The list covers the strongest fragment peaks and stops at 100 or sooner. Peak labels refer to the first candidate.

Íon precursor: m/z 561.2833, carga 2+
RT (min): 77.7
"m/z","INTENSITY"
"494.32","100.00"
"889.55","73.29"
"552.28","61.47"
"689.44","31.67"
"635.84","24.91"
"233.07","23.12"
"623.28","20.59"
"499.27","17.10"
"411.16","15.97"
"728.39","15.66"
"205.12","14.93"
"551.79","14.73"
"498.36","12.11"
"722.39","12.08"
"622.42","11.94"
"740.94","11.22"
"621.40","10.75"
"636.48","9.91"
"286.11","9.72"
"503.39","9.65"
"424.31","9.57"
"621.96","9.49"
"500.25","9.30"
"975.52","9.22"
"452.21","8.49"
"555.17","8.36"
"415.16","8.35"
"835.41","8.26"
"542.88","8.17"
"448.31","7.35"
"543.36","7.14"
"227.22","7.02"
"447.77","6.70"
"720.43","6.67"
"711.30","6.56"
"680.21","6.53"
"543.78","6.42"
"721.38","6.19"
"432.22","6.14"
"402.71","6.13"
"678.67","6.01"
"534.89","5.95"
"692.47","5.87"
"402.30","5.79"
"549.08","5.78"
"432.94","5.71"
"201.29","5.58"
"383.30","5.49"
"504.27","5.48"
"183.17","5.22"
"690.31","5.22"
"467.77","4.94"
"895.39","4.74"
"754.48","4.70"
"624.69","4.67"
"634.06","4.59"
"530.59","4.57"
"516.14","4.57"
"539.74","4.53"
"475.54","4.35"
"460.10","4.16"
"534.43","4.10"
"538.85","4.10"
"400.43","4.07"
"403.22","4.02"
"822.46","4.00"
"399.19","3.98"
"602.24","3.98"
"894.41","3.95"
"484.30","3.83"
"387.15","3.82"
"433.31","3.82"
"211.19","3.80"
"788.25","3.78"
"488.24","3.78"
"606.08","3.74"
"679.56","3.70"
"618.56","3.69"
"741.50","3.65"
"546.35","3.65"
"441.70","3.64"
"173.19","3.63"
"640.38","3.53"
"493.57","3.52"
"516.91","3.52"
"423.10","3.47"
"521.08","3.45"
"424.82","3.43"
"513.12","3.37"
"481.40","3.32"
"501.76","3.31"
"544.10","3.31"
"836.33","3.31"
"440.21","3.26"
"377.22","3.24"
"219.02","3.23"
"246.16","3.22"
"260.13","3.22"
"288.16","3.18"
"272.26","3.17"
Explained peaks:
- a(2), 205.12
- b(2), 233.07
- y(2), 246.16
- y(4), 432.22
- y(5), 503.39
- precursor-18(2+), 552.28
- y(6), 689.44
- y(8), 889.55
- b(9), 975.52
Candidates:
1) TMSIWAEGVK [99%]
Mods: none
Chemical formula: C50H80N12O15S
Monoisotopic mass: 1120.5587 Da
Mass error: -5.9 ppm
Backbone bonds with an ion: 6 of 9
Source protein: NADH:ubiquinone oxidoreductase intermediate-associated protein 30 domain-containing protein (AB1Y20_022333, A0AB34JHM6)
Position in protein: 186-195
Organism: Prymnesium parvum
Observed mass: 1120.552 Da
Order not fixed by the main ion series: T1-M2, S3-I4, E7-G8

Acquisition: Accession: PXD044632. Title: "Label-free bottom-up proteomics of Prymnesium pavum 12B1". Origin (species): Prymnesium parvum. Experimental condition: strain: 12B1; material: lyophilized cell pellet; extract: tryptic peptides (urea/SDS lysate). enzyme=trypsin. Peptides were fragmented with CID and the spectra were recorded on Orbitrap Fusion. The fragment scans are low resolution (about ±0.5 m/z).